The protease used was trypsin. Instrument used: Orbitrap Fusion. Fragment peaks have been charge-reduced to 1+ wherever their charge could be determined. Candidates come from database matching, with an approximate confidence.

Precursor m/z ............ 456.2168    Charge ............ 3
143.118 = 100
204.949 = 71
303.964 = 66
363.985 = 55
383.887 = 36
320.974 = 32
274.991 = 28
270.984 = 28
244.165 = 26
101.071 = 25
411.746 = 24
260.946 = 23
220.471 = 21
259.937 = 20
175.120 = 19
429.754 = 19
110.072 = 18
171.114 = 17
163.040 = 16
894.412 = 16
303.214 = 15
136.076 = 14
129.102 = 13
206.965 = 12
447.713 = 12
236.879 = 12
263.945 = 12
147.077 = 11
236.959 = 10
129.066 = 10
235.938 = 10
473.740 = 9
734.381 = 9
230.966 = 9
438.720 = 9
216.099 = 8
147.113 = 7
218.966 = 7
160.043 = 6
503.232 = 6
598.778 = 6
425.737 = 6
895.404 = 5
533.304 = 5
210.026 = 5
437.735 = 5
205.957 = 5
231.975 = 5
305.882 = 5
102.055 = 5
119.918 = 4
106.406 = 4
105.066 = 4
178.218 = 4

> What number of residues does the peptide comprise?
12 residues.

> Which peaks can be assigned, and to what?
175.12: y1 +R, 303.21: y2 +K, 533.30: y4 +TE, 734.38: y6 +SN, 894.41: y7 +C[Carbamidomethyl], 447.71: y7^2, 598.78: y10^2 +SSQ, 171.11: b2 +GL, 503.23: y8-NH3^2, 143.12: a2, 101.07: immonium Q, 102.06: immonium E

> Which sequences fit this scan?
{"GLSSQC[Carbamidomethyl]SNTEKR": "confident"}

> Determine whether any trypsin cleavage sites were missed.
Yes: after K11 (1 in all).